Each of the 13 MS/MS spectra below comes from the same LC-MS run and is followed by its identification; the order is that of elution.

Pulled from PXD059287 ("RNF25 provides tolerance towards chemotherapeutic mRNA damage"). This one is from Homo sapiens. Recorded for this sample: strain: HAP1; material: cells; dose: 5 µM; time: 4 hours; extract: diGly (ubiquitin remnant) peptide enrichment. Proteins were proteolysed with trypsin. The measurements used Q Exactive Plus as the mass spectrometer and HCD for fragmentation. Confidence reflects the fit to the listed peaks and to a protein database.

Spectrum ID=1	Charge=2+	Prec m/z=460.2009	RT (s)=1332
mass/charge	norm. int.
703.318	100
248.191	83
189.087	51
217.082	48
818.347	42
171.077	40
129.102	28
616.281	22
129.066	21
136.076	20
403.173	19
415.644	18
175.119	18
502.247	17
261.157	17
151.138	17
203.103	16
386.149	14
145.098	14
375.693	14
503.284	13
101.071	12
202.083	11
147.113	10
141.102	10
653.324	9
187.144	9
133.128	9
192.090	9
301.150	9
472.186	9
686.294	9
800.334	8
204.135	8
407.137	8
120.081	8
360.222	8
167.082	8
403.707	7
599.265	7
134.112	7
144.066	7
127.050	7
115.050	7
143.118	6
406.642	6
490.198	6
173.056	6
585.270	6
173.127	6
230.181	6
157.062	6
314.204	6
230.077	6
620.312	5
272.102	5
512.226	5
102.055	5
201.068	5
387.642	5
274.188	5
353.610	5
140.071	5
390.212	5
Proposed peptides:
  TDSNVC[+125.0477]R (very likely, 90%)
Source protein: Zinc finger protein 639 (ZNF639, Q9UID6)
Marked peaks: 175.119 = y_1, 403.173 = y_2, 502.247 = y_3, 616.281 = y_4, 703.318 = y_5, 818.347 = y_6, 217.082 = b_2, 386.149 = y_2-NH3, 599.265 = y_4-NH3, 686.294 = y_5-NH3, 800.334 = y_6-H2O, 189.087 = a_2, 301.150 = internal SNV

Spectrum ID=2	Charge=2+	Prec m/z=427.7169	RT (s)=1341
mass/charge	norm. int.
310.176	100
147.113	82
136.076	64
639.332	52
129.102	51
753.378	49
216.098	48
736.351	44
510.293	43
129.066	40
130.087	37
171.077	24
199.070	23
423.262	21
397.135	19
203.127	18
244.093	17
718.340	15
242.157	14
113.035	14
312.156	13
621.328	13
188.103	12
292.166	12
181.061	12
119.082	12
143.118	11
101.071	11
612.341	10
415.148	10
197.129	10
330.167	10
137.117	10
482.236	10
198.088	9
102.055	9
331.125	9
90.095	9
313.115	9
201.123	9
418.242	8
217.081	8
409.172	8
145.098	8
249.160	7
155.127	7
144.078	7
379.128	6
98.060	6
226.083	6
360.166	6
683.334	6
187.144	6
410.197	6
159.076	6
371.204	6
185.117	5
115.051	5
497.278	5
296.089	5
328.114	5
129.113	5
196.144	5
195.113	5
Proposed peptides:
  TNESLYK (near certain, 99%)
Elemental formula: C37H59N9O14 | Precursor mass error: +1.3 ppm | Bonds covered: 6 of 6 | Source protein: Serine protease FAM111B (FAM111B, Q6SJ93)
Marked peaks: 147.113 = y_1, 310.176 = y_2, 423.262 = y_3, 510.293 = y_4, 639.332 = y_5, 753.378 = y_6, 216.098 = b_2, 129.102 = y_1-H2O, 130.087 = y_1-NH3, 292.166 = y_2-H2O, 621.328 = y_5-H2O, 736.351 = y_6-NH3, 198.088 = b_2-H2O, 199.070 = b_2-NH3, 328.114 = b_3-NH3, 415.148 = b_4-NH3, 188.103 = a_2, 201.123 = internal SL, 217.081 = internal ES, 226.083 = internal NE-H2O, 244.093 = internal NE, 312.156 = internal ESL-H2O, 313.115 = internal NES-H2O, 330.167 = internal ESL, 331.125 = internal NES, 102.055 = immonium E, 136.076 = immonium Y

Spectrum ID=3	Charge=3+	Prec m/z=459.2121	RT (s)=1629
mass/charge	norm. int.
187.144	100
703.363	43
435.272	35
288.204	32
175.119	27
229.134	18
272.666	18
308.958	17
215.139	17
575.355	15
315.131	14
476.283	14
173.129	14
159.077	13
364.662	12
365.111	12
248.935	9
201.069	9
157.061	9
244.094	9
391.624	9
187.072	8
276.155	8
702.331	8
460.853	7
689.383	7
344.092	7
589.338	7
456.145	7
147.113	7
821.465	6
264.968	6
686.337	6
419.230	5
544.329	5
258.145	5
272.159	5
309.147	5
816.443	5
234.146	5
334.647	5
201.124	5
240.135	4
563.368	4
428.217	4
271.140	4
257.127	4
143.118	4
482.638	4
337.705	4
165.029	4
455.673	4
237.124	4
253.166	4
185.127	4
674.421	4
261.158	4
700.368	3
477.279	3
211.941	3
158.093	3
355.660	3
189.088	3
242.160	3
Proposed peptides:
  GEGDC[+125.0477]DVVK[+114.0429]SK (very likely, 90%)
Marked peaks: 147.113 = y_1, 234.146 = y_2, 476.283 = y_3, 575.355 = y_4, 674.421 = y_5, 187.072 = b_2, 244.094 = b_3, 159.077 = a_2

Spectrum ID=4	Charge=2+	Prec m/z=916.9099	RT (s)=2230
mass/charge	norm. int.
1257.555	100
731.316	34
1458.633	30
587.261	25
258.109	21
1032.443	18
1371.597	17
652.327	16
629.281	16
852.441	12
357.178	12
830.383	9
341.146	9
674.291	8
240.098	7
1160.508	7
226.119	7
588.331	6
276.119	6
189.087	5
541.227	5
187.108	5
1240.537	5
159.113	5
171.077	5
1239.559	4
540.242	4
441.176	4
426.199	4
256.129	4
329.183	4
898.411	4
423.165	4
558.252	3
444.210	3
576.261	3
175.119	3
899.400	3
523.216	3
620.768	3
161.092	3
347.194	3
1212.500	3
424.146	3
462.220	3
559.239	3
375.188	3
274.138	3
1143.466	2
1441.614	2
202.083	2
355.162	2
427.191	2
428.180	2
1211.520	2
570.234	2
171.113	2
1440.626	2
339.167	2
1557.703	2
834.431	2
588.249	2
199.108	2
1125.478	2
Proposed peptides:
  TSSVSNPQDSVGSPC[+125.0477]SR (very likely, 90%)
Source protein: Paxillin (PXN, P49023)
Marked peaks: 175.119 = y_1, 587.261 = y_4, 674.291 = y_5, 731.316 = y_6, 830.383 = y_7, 1032.443 = y_9, 1160.508 = y_10, 1257.555 = y_11, 629.281 = y_11^2, 1371.597 = y_12, 1458.633 = y_13, 1557.703 = y_14, 189.087 = b_2, 276.119 = b_3, 375.188 = b_4, 462.220 = b_5, 576.261 = b_6, 570.234 = y_4-NH3, 899.400 = y_8-H2O, 1143.466 = y_10-NH3, 1240.537 = y_11-NH3, 620.768 = y_11-NH3^2, 1440.626 = y_13-H2O, 1441.614 = y_13-NH3, 171.077 = b_2-H2O, 258.109 = b_3-H2O, 357.178 = b_4-H2O, 444.210 = b_5-H2O, 558.252 = b_6-H2O, 559.239 = b_6-NH3, 161.092 = a_2, 347.194 = a_4, 159.113 = internal SV-CO, 187.108 = internal SV, 202.083 = internal SN, 226.119 = internal PQ, 256.129 = internal SSV-H2O, 274.138 = internal SSV, 341.146 = internal PQD, 427.191 = internal SNPQ, 428.180 = internal PQDS

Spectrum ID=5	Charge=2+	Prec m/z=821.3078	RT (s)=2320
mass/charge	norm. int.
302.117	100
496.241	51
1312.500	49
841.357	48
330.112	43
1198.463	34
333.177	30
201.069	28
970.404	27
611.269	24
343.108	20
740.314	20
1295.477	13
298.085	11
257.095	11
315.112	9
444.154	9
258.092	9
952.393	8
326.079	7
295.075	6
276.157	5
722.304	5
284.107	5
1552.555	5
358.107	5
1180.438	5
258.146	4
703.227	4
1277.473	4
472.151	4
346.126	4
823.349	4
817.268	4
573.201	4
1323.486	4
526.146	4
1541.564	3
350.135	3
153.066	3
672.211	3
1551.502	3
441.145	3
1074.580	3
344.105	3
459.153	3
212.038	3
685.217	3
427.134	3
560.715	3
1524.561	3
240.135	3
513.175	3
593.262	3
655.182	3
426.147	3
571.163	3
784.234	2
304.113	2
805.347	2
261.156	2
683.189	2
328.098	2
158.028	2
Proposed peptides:
  TC[+125.0477]NC[+125.0477]ETEDYGEK (very likely, 90%)
Source protein: Heterogeneous nuclear ribonucleoprotein U (HNRNPU, Q00839)
Marked peaks: 276.157 = y_2, 333.177 = y_3, 496.241 = y_4, 611.269 = y_5, 740.314 = y_6, 841.357 = y_7, 970.404 = y_8, 1198.463 = y_9, 1312.500 = y_10, 330.112 = b_2, 444.154 = b_3, 672.211 = b_4, 258.146 = y_2-H2O, 593.262 = y_5-H2O, 722.304 = y_6-H2O, 823.349 = y_7-H2O, 952.393 = y_8-H2O, 1180.438 = y_9-H2O, 1295.477 = y_10-NH3, 426.147 = b_3-H2O, 427.134 = b_3-NH3, 655.182 = b_4-NH3, 784.234 = b_5-NH3, 302.117 = a_2, 315.112 = internal C[+125.0477]N-CO, 343.108 = internal C[+125.0477]N, 346.126 = internal TED, 350.135 = internal YGE, 358.107 = internal C[+125.0477]E, 441.145 = internal C[+125.0477]ET-H2O, 459.153 = internal C[+125.0477]ET, 472.151 = internal NC[+125.0477]E, 571.163 = internal C[+125.0477]NC[+125.0477], 573.201 = internal NC[+125.0477]ET

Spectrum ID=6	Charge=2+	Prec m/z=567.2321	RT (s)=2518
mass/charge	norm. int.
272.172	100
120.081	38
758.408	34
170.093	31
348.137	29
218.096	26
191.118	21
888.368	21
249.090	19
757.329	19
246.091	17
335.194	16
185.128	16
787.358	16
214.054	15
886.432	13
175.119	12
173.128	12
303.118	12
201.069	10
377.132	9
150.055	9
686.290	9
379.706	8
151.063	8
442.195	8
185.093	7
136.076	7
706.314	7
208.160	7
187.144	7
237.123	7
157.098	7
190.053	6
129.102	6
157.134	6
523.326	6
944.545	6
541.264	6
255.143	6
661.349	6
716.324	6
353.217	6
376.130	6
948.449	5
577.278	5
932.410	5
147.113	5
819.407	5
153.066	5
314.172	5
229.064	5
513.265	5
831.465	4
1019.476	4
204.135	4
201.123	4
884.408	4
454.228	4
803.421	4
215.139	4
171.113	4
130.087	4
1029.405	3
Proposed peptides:
  NMMAAC[+125.0477]DPR (very likely, 90%)
Marked peaks: 175.119 = y_1, 272.172 = y_2, 686.290 = y_5, 757.329 = y_6, 888.368 = y_7, 246.091 = b_2, 377.132 = b_3, 255.143 = y_2-NH3, 229.064 = b_2-NH3, 218.096 = a_2

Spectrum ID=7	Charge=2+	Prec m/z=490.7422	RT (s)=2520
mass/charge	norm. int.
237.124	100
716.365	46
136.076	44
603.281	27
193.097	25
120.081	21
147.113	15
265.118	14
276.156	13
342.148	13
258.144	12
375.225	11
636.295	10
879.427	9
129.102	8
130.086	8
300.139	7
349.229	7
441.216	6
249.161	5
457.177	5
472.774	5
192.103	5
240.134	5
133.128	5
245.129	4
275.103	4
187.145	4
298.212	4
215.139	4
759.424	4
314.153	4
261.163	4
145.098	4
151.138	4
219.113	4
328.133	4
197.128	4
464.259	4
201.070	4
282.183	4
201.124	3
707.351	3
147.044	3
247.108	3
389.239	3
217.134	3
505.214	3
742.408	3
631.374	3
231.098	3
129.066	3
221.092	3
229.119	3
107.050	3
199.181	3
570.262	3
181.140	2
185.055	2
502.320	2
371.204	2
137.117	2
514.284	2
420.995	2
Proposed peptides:
  TYIC[+125.0477]VEK (very likely, 90%)
Source protein: Nephrocystin-3 (NPHP3, Q7Z494)
Marked peaks: 147.113 = y_1, 276.156 = y_2, 375.225 = y_3, 603.281 = y_4, 716.365 = y_5, 879.427 = y_6, 265.118 = b_2, 129.102 = y_1-H2O, 130.086 = y_1-NH3, 258.144 = y_2-H2O, 247.108 = b_2-H2O, 237.124 = a_2, 201.124 = internal VE-CO, 229.119 = internal VE, 300.139 = internal C[+125.0477]V-CO, 314.153 = internal IC[+125.0477]-CO, 328.133 = internal C[+125.0477]V, 342.148 = internal IC[+125.0477], 441.216 = internal IC[+125.0477]V, 457.177 = internal C[+125.0477]VE, 505.214 = internal YIC[+125.0477], 570.262 = internal IC[+125.0477]VE, 136.076 = immonium Y

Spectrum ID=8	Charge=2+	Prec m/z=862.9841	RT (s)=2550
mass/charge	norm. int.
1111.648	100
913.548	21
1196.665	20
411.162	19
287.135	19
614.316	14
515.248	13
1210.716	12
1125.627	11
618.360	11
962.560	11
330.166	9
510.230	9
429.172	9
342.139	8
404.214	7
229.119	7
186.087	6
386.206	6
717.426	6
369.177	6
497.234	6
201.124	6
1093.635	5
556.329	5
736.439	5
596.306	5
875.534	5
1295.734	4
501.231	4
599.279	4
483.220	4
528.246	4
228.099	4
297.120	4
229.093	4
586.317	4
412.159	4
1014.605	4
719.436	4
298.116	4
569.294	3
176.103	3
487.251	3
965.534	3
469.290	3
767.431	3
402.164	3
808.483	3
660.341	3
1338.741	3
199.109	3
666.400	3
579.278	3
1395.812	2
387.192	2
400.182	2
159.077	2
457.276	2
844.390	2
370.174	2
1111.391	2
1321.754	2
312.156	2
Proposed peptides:
  DLTGQVPTPVVK[GG]QTK (very likely, 95%)
Elemental formula: C75H129N21O25 | Precursor mass error: +3.9 ppm | Bonds covered: 9 of 14 | Source protein: Microtubule-associated protein 1B (MAP1B, P46821)
Marked peaks: 618.360 = y_4, 717.426 = y_5, 913.548 = y_7, 457.276 = y_7^2, 1014.605 = y_8, 1111.648 = y_9, 556.329 = y_9^2, 1210.716 = y_10, 1395.812 = y_12, 229.119 = b_2, 330.166 = b_3, 387.192 = b_4, 515.248 = b_5, 614.316 = b_6, 1093.635 = y_9-H2O, 1321.754 = y_11-NH3, 312.156 = b_3-H2O, 369.177 = b_4-H2O, 497.234 = b_5-H2O, 596.306 = b_6-H2O, 201.124 = a_2, 487.251 = a_5, 586.317 = a_6, 159.077 = internal TG, 186.087 = internal GQ, 199.109 = internal PT, 287.135 = internal TGQ, 386.206 = internal TGQV, 736.439 = internal PTPVVK[GG]

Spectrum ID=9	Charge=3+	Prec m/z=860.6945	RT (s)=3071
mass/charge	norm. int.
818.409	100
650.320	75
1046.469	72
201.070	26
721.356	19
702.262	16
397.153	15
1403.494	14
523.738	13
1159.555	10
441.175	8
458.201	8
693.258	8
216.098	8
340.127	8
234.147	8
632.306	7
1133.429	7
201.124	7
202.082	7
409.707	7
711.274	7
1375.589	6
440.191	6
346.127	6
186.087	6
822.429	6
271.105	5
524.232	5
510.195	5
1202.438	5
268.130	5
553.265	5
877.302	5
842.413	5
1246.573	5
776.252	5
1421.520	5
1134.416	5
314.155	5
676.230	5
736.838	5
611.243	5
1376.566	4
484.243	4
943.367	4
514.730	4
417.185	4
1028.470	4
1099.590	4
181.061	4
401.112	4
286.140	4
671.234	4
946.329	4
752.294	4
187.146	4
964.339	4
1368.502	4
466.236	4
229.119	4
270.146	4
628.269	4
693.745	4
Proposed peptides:
  GGAGNTSTSC[+125.0477]GDSNSIC[+125.0477]PAPSTMSK (very likely, 90%)
Source protein: Ribose-5-phosphate isomerase (RPIA, P49247)
Marked peaks: 234.147 = y_2, 466.236 = y_4, 553.265 = y_5, 650.320 = y_6, 721.356 = y_7, 818.409 = y_8, 409.707 = y_8^2, 1046.469 = y_9, 523.738 = y_9^2, 1159.555 = y_10, 1246.573 = y_11, 186.087 = b_3, 458.201 = b_6, 1133.429 = b_12, 1421.520 = b_15, 268.130 = y_5-H2O^2, 632.306 = y_6-H2O, 1028.470 = y_9-H2O, 514.730 = y_9-H2O^2, 340.127 = b_5-NH3, 440.191 = b_6-H2O, 441.175 = b_6-NH3, 628.269 = b_8-H2O, 943.367 = b_10-H2O, 1202.438 = b_13-H2O, 1403.494 = b_15-H2O, 201.124 = internal SI, 202.082 = internal SN, 216.098 = internal NT, 286.140 = internal PST, 397.153 = internal C[+125.0477]PA, 401.112 = internal C[+125.0477]GD, 417.185 = internal PSTM

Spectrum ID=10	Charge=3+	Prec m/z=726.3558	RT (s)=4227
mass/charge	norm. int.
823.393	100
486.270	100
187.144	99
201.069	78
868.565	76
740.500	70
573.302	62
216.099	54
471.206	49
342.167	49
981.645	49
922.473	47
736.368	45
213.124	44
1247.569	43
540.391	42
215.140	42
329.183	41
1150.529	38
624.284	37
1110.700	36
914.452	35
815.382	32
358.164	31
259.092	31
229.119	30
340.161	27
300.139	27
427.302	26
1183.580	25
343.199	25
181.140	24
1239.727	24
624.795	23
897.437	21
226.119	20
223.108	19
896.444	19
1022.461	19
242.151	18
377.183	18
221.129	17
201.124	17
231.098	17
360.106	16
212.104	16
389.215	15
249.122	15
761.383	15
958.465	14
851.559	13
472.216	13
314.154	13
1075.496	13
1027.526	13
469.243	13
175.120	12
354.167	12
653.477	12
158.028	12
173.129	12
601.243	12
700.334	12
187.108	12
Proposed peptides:
  TLQLDEDVLC[+125.0477]VSYSPNQK (very likely, 90%)
Source protein: WD repeat-containing protein 3 (WDR3, Q9UNX4)
Marked peaks: 389.215 = y_3, 486.270 = y_4, 573.302 = y_5, 736.368 = y_6, 823.393 = y_7, 922.473 = y_8, 1150.529 = y_9, 215.140 = b_2, 343.199 = b_3, 815.382 = b_7, 914.452 = b_8, 1027.526 = b_9, 469.243 = y_4-NH3, 896.444 = b_8-H2O, 897.437 = b_8-NH3, 187.144 = a_2, 340.161 = internal PNQ, 358.164 = internal LDE, 360.106 = internal DED

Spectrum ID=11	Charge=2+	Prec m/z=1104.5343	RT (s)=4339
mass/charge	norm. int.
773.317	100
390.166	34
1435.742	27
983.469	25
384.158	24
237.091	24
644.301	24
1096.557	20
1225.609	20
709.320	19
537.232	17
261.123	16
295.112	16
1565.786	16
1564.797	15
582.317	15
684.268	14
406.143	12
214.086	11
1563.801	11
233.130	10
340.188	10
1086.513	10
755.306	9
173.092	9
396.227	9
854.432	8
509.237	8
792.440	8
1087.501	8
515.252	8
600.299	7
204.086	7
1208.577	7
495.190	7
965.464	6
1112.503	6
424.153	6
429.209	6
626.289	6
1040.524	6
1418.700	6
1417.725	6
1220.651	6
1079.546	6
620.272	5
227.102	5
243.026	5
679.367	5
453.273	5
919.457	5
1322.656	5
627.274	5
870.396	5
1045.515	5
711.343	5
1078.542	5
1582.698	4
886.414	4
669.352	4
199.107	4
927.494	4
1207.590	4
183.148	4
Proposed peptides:
  TNGK[GG]EPELLEPIPYEFM[Oxidation]A (near certain, 99%)
Elemental formula: C99H150N22O33S | Precursor mass error: +3.8 ppm | Bonds covered: 10 of 17 | Source protein: Large ribosomal subunit protein eL21 (RPL21, P46778)
Marked peaks: 237.091 = y_2, 384.158 = y_3, 773.317 = y_6, 886.414 = y_7, 1112.503 = y_9, 515.252 = b_4, 644.301 = b_5, 870.396 = b_7, 983.469 = b_8, 1096.557 = b_9, 1225.609 = b_10, 1322.656 = b_11, 1435.742 = b_12, 173.092 = y_2-CH4SO, 495.190 = y_4-H2O, 709.320 = y_6-CH4SO, 755.306 = y_6-H2O, 919.457 = y_8-CH4SO, 626.289 = b_5-H2O, 627.274 = b_5-NH3, 965.464 = b_8-H2O, 1078.542 = b_9-H2O, 1079.546 = b_9-NH3, 1207.590 = b_10-H2O, 1208.577 = b_10-NH3, 1417.725 = b_12-H2O, 1418.700 = b_12-NH3, 199.107 = internal EP-CO, 227.102 = internal EP, 233.130 = internal PY-CO, 261.123 = internal PY, 295.112 = internal FM[Oxidation], 340.188 = internal PEL, 390.166 = internal PYE, 406.143 = internal EFM[Oxidation]-H2O, 424.153 = internal EFM[Oxidation], 429.209 = internal GK[GG]E, 453.273 = internal PELL, 537.232 = internal PYEF, 582.317 = internal PELLE, 600.299 = internal PIPYE, 679.367 = internal PELLEP, 684.268 = internal PYEFM[Oxidation]

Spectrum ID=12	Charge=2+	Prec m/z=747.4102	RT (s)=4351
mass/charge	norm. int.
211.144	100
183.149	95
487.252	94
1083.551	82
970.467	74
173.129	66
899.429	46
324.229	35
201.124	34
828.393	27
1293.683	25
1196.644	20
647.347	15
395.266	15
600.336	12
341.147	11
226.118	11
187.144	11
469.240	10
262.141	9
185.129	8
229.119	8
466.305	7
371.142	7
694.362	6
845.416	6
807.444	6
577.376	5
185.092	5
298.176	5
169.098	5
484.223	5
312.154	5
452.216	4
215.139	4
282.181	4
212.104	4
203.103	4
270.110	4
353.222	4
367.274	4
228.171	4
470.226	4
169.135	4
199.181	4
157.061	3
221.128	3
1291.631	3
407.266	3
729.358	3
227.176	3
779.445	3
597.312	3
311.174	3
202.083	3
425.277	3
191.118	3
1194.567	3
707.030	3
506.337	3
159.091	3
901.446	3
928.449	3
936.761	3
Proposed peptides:
  TVPLLAAC[+125.0477]LPQDK (very likely, 90%)
Source protein: tRNA-uridine aminocarboxypropyltransferase 2 (DTWD2, Q8NBA8)
Marked peaks: 262.141 = y_2, 487.252 = y_4, 600.336 = y_5, 828.393 = y_6, 899.429 = y_7, 970.467 = y_8, 1083.551 = y_9, 1196.644 = y_10, 1293.683 = y_11, 647.347 = y_11^2, 201.124 = b_2, 298.176 = b_3, 469.240 = y_4-H2O, 470.226 = y_4-NH3, 506.337 = b_5-H2O, 577.376 = b_6-H2O, 173.129 = a_2, 183.149 = internal PL-CO, 185.129 = internal LA, 199.181 = internal LL-CO, 211.144 = internal PL, 226.118 = internal PQ, 227.176 = internal LL, 324.229 = internal PLL, 341.147 = internal PQD, 371.142 = internal AAC[+125.0477], 395.266 = internal PLLA, 466.305 = internal PLLAA, 484.223 = internal LAAC[+125.0477], 694.362 = internal PLLAAC[+125.0477]

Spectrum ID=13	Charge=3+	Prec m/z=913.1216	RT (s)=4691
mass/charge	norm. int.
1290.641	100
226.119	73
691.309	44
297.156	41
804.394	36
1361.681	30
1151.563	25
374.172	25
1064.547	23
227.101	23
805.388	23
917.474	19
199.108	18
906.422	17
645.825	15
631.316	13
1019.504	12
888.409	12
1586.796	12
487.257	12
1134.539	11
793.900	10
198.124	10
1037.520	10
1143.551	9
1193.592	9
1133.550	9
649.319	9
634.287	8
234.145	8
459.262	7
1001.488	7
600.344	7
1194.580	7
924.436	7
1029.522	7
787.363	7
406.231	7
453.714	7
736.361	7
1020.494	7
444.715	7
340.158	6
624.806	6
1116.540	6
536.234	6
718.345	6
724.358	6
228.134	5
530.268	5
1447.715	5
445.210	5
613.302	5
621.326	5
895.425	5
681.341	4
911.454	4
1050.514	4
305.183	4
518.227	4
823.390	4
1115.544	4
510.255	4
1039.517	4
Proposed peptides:
  TPSYSISSTLNPQAPEFILGC[+125.0477]TASK (very likely, 90%)
Source protein: Ubiquitin carboxyl-terminal hydrolase 10 (USP10, Q14694)
Marked peaks: 234.145 = y_2, 305.183 = y_3, 406.231 = y_4, 634.287 = y_5, 691.309 = y_6, 804.394 = y_7, 917.474 = y_8, 1064.547 = y_9, 1193.592 = y_10, 1290.641 = y_11, 645.825 = y_11^2, 1361.681 = y_12, 681.341 = y_12^2, 1586.796 = y_14, 793.900 = y_14^2, 199.108 = b_2, 536.234 = b_5, 649.319 = b_6, 736.361 = b_7, 823.390 = b_8, 924.436 = b_9, 1037.520 = b_10, 1151.563 = b_11, 1447.715 = b_14, 787.363 = y_7-NH3, 518.227 = b_5-H2O, 631.316 = b_6-H2O, 718.345 = b_7-H2O, 906.422 = b_9-H2O, 1019.504 = b_10-H2O, 1133.550 = b_11-H2O, 1134.539 = b_11-NH3, 621.326 = a_6, 198.124 = internal PQ-CO, 226.119 = internal PQ, 227.101 = internal PE, 228.134 = internal LN, 297.156 = internal PQA, 374.172 = internal PEF, 445.210 = internal APEF, 487.257 = internal PEFI, 600.344 = internal PEFIL